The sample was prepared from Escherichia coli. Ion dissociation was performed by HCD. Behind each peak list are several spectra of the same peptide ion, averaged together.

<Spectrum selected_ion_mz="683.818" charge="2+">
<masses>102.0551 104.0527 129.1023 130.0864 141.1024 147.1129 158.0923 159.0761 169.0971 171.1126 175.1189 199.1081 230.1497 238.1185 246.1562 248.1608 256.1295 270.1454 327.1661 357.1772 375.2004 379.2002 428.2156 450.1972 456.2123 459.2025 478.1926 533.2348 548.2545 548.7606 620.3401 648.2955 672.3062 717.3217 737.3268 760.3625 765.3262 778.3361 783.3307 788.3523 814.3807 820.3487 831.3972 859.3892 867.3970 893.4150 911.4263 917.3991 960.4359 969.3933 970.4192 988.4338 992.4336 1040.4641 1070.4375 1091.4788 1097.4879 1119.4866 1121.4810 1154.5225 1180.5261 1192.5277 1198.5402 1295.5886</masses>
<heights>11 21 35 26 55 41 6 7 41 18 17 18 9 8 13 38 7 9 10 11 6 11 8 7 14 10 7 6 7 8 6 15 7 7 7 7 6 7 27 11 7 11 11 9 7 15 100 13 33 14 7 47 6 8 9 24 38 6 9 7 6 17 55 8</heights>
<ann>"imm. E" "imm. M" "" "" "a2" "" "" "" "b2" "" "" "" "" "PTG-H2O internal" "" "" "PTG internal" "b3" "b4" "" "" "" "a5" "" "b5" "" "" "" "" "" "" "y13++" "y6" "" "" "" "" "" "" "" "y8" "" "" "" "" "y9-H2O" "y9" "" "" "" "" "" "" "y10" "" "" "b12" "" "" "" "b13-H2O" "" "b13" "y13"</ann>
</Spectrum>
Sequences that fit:
  APTGEPAAAAEMTK with a sodium ion in place of a proton (+21.982 Da) (unlocalised): confident, 99%
Protein's organism: Escherichia coli